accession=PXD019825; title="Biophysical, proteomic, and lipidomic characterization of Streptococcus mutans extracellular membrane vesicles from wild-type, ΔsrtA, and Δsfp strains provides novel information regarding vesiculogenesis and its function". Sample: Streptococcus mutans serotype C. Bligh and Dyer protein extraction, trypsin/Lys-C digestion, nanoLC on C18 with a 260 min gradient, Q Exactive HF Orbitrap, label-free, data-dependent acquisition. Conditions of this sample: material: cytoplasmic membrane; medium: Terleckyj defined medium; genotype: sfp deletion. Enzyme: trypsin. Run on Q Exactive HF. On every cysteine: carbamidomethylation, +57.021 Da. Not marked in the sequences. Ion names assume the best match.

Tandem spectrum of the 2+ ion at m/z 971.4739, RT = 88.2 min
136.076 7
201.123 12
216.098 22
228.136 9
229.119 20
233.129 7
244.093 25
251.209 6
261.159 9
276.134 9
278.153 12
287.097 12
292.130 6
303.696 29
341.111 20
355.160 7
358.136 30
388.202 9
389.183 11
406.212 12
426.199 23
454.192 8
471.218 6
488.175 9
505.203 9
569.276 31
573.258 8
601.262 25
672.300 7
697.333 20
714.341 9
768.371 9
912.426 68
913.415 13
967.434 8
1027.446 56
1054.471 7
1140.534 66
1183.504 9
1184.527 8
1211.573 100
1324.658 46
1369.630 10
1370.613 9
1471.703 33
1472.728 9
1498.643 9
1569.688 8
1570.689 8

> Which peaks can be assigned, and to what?
1211.573 [y11], 912.426 [y8], 1140.534 [y10], 1027.446 [y9], 1324.658 [y12], 569.276 [y4], 358.136 [int. NDGA], 601.262 [b6-NH3], 244.093 [int. DGA], 216.098 [int. GSA], 229.119 [int. LD], 697.333 [y5], 406.212 [y3], 278.153 [y2], 287.097 [int. NDG], 201.123 [int. LD-CO], 389.183 [y3-NH3], 261.159 [int. FL], 768.371 [y6], 714.341 [b7-NH3], 276.134 [int. GAF], 388.202 [y3-H2O], 228.136 [b2], 454.192 [b5-NH3], 136.076 [immonium Y], 471.218 [b5], 292.130 [int. QY]

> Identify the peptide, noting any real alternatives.
LNDGAFLALDGSAQYQMK
Probability: 0.99
Next best: -

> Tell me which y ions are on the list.
y2, y3, y4, y5, y6, y8, y9, y10, y11 and y12.

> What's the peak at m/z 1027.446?
m/z 1027.446, ion y9, the last 9 residues (DGSAQYQMK), charge 1+.